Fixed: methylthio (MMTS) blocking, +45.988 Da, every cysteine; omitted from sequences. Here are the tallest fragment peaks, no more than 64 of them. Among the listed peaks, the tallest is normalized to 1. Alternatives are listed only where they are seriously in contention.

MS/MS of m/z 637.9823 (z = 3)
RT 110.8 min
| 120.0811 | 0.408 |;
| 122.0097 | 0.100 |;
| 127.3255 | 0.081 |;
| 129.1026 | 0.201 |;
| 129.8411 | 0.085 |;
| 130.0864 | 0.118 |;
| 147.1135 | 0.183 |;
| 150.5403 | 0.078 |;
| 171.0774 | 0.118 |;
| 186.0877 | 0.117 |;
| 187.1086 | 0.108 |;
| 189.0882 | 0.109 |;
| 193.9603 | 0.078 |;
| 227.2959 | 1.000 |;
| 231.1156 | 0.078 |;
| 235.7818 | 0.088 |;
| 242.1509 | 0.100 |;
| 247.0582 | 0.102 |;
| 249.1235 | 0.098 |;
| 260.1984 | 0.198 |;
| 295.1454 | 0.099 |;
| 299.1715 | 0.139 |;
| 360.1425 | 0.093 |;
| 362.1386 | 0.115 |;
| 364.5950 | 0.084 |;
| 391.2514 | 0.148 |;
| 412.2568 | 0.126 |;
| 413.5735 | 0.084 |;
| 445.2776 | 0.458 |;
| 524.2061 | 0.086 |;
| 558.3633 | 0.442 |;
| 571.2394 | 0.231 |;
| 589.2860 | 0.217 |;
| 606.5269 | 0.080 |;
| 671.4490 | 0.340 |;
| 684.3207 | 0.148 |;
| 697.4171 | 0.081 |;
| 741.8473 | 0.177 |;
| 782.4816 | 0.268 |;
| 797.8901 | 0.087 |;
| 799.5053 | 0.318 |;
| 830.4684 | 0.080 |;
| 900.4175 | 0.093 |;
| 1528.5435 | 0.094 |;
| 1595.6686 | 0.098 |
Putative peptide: STQSFENCGIQLLGQIK, probability 0.90
Modified residues: only the fixed ones; Explained intensity: 45%; Bond coverage: 7 of 16; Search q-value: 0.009; Precursor neutral mass: 1910.925 Da; Order not fixed by the main ion series: S1-T2, Q3-I10, G14-Q15
Fragment matches: 147.1135 is y1, 260.1984 is y2, 445.2776 is y4, 558.3633 is y5, 671.4490 is y6, 799.5053 is y7, 189.0882 is b2, 129.1026 is y1-H2O, 130.0864 is y1-NH3, 782.4816 is y7-NH3, 171.0774 is b2-H2O, 299.1715 is int GIQ, 412.2568 is int GIQL, 120.0811 is imm(F)

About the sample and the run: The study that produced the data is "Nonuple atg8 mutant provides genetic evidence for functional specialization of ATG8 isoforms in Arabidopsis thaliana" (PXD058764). organism=Arabidopsis thaliana. The sample: strain: Col-0; material: seedlings, 7-day-old; extract: streptavidin pull-down of biotinylated proteins, on-bead trypsin digest. Digestion of the proteins employed trypsin. For these measurements the instrument was Orbitrap Exploris 480 and fragmentation was done by HCD.